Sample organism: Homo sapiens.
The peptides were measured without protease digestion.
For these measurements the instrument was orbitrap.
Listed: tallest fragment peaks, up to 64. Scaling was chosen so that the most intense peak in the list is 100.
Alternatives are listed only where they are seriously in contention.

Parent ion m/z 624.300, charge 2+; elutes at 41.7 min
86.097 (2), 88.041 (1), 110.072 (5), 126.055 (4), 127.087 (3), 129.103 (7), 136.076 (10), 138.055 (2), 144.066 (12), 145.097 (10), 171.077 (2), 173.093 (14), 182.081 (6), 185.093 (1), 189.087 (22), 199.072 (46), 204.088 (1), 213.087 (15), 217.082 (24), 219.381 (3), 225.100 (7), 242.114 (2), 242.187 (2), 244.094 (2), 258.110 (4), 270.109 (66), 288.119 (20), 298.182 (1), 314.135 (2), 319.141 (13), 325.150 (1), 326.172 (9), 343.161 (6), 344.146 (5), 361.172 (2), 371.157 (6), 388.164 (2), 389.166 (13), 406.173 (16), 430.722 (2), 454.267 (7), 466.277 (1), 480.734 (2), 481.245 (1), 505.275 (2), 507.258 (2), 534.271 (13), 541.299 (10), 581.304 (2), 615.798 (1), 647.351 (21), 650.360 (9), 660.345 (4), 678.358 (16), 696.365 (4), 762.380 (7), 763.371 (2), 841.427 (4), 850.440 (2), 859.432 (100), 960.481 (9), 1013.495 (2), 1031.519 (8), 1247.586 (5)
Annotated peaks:
y1: 182.081
y2: 319.141
y3: 406.173
y4: 534.271
y5: 647.351
y6: 762.380
y7: 859.432
y8: 960.481
y9: 1031.519
b2: 217.082
b3: 288.119
b4: 389.166
y3-H2O: 388.164
y7-H2O: 841.427
y9-H2O(2+): 507.258
b2-H2O: 199.072
b3-H2O: 270.109
b4-H2O: 371.157
a1: 88.041
a2: 189.087
a4: 361.172
parent: 1247.586
TA-CO internal: 145.097
TA internal: 173.093
PD-CO internal: 185.093
PD internal: 213.087
SH internal: 225.100
IK internal: 242.187
TPD internal: 314.135
PDI internal: 326.172
PDIK internal: 454.267
IKSH internal: 466.277
PDIKS internal: 541.299
PDIKSH internal: 678.358
immonium L/I: 86.097
immonium H: 110.072
immonium Y: 136.076
Assignment: DTATPDIKSHY
Match probability: 0.99
PTMs: none
Calculated monoisotopic mass: 1246.5830 Da
Share of listed intensity explained: 85%
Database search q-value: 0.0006
Protein's organism: Homo sapiens
Measured neutral mass: 1246.585 Da
Residues the ladder does not order: D1-T2